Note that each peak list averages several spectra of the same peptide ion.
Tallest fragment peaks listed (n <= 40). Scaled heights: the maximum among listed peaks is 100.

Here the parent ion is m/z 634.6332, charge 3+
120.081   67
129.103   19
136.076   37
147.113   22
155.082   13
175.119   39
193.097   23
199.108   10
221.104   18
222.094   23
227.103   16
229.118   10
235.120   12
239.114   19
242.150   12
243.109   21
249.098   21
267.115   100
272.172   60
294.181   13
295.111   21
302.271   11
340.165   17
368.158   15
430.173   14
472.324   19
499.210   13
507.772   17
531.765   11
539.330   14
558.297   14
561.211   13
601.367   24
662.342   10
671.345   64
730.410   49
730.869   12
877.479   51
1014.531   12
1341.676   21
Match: MYEHPETHFEELALR
Conf.: confident
Runners-up: none close
Formula: C85H124N22O26S
Calculated monoisotopic mass: 1900.8778 Da
Explained intensity: 69%
Backbone bonds with an ion: 9 of 14
Protein match: Bifunctional aldehyde-alcohol dehydrogenase AdhE (adhE, P0A9Q7)
Protein's organism: Escherichia coli
Ion assignments: [(175.12, "y1 +R"), (472.32, "y4 +LAL"), (601.37, "y5 +E"), (730.41, "y6 +E"), (877.48, "y7 +F"), (1014.53, "y8 +H"), (507.77, "y8^2"), (558.30, "y9^2 +T"), (1341.68, "y11 +PE"), (671.35, "y11^2"), (295.11, "b2 +MY"), (561.21, "b4 +EH"), (662.34, "y11-H2O^2"), (730.87, "y12-H2O^2"), (267.12, "a2"), (199.11, "int. PE-CO"), (221.10, "int. TH-H2O"), (227.10, "int. PE"), (235.12, "int. HP"), (239.11, "int. TH"), (368.16, "int. ETH"), (430.17, "int. YEH"), (120.08, "imm. F"), (136.08, "imm. Y")]

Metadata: Source organism: Escherichia coli. Peptides were fragmented with HCD.